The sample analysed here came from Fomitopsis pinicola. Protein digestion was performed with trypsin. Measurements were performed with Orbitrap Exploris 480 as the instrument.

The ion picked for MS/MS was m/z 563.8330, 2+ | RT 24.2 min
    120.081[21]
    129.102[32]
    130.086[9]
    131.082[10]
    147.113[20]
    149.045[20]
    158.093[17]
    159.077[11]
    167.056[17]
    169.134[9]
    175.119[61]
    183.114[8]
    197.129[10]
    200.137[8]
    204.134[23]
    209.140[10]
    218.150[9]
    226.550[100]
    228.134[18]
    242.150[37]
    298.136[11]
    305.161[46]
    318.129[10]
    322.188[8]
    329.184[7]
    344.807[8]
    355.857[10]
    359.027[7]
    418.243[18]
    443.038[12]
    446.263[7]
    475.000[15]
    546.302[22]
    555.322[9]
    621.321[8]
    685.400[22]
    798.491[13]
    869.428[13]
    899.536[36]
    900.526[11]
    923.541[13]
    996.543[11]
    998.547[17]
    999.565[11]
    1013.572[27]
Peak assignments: 147.113 = y1+, 204.134 = y2+, 685.400 = y6+, 798.491 = y7+, 899.536 = y8+, 1013.572 = y9+, 228.134 = b2+, 329.184 = b3+, 923.541 = b8+, 129.102 = y1-H2O+, 130.086 = y1-NH3+, 996.543 = y9-NH3+, 200.137 = a2+, 555.322 = precursor-NH3++
Candidates: {"INTLIRPDGK": "very strong"}
Precursor error: +0.7 ppm; Share of listed intensity explained: 30%; Bond coverage: 6 of 9; Measured neutral mass: 1125.651 Da